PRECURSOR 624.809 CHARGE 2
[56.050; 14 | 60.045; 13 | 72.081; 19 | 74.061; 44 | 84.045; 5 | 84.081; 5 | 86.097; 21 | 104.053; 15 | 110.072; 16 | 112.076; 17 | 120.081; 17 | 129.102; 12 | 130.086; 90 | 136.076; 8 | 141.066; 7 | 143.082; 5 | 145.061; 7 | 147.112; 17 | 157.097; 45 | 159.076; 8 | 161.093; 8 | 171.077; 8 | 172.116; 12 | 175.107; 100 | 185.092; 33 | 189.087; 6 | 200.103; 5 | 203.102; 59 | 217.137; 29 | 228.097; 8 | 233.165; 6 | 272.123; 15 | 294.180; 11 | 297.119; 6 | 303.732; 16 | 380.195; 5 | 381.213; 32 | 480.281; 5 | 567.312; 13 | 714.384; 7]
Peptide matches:
#1 TTSGSTFSVSFK: 99%
PTMs: none
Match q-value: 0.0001
Protein match: UDP-N-acetylmuramate--L-alanine ligase (murC, A0ABN9YP13)
Organism: Fructobacillus tropaeoli
Order taken from the database: S3-T6
Fragment assignments:
mz,ion
60.045,S immonium
72.081,V immonium
74.061,a1
84.081,K-17 immonium
120.081,F immonium
129.102,y1-18
130.086,y1-17
145.061,int. SG
147.112,y1
161.093,int. TS-28
171.077,int. TS-18
175.107,a2
185.092,b2-18
189.087,int. TS
203.102,b2
272.123,b3-18
294.180,y2
381.213,y3
480.281,y4
567.312,y5
714.384,y6

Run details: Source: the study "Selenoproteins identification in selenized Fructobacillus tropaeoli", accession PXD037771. organism=Fructobacillus tropaeoli. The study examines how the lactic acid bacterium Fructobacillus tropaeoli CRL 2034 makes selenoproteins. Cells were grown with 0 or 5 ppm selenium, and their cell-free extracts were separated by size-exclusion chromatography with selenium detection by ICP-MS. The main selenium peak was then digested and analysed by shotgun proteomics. Recorded for this sample: strain: CRL 2034; material: cell-free extract; medium: MRSf; time: 24 h growth; extract: size-exclusion chromatography selenium peak fraction, trypsin digest. The protease here was trypsin. The instrument was Q Exactive HF, and the fragmentation method was HCD.